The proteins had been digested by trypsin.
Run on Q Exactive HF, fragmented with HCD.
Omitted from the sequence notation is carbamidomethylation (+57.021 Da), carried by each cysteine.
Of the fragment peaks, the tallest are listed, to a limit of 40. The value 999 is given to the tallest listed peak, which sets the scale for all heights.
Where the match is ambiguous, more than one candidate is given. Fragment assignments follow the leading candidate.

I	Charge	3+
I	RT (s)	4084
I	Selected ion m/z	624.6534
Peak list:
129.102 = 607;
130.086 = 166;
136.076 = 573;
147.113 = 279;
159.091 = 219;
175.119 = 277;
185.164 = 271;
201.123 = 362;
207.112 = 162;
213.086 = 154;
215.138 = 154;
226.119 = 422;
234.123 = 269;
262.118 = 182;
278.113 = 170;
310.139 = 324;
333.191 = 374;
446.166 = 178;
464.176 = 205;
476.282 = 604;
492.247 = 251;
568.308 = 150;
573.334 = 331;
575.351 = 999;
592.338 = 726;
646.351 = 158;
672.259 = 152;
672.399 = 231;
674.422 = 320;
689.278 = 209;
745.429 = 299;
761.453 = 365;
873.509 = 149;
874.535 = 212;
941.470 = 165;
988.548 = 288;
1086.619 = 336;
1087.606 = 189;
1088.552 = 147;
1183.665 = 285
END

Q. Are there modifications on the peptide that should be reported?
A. No, there is none to report.

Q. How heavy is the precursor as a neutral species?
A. First m/z − 1.00728, then × 3: 1870.938 Da.

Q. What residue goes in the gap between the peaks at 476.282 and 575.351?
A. The spacing comes out at 99.069. That corresponds to valine (V), residue mass 99.068.

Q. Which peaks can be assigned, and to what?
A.
y1 +R 175.119
y4 +TLS 476.282
y5 +V 575.351
y6 +V 674.422
y7 +S 761.453
y8 +L 874.535
y10 +PD 1086.619
y11 +P 1183.665
y11^2 592.338
b4 464.176
b4-H2O 446.166
b6-NH3 672.259
internal-LS 201.123
internal-PD 213.086
internal-TL 215.138
internal-PQ 226.119
internal-YN 278.113
internal-PPD 310.139
imm(Y) 136.076

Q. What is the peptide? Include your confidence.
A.
#1 EGYNPQPPDLSVVTLSR: almost certain

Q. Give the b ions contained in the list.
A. b4.

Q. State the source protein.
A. Ryanodine receptor 1 (Ryr1, E9PZQ0), residues 2854 to 2870.

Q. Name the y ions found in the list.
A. y1, y4, y5, y6, y7, y8, y10 and y11.